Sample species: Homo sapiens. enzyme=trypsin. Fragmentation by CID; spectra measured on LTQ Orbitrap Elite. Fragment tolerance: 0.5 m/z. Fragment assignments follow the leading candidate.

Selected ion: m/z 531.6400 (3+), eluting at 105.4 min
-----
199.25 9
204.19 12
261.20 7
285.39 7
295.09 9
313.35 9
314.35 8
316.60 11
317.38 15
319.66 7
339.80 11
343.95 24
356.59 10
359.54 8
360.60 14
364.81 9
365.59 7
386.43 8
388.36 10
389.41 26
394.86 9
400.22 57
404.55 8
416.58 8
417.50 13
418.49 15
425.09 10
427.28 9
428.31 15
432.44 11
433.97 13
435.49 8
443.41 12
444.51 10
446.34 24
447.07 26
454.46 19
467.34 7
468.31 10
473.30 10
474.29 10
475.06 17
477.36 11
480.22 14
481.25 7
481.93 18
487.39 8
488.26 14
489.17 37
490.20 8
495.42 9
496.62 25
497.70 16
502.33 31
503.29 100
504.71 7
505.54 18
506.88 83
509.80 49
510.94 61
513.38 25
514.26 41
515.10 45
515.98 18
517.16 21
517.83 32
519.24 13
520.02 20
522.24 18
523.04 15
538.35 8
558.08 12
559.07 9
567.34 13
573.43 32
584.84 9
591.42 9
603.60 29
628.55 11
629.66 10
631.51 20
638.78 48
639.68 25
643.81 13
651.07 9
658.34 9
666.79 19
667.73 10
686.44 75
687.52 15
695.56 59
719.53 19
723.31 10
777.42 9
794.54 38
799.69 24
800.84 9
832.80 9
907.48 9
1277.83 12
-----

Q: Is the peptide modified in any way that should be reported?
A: No modifications to list.

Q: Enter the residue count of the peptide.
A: 15 residues in total.

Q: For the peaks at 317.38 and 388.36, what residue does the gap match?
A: Between the peaks lies a gap of 70.98, matching alanine (A), for which the residue mass is 71.04.

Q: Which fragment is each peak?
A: y2 at 204.19, b2 at 261.20, y3 at 317.38, b7^2 at 343.95, y4 at 388.36, b8^2 at 400.22, y8^2 at 454.46, b9^2 at 481.93, b5 at 502.33, y9^2 at 510.94, b6 at 573.43, y6 at 631.51, y12^2 or b12^2 at 638.78, b7 at 686.44, b7+i at 687.52, b13^2 at 695.56, y7 at 794.54, b8 at 799.69, b8+i at 800.84, y8 at 907.48

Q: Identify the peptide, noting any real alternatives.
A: FLGALALIYNEALKG - 99%

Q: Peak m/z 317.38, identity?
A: mz=317.38; ion=y3; description=the last 3 residues (LKG), charge 1+

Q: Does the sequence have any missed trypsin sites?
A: 1 found, after K14.

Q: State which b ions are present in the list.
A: b2, b5, b6, b7, b8, b9 and b13.

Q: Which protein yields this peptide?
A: Protein S100-A6 (S100A6, P06703), residues 76 to 90.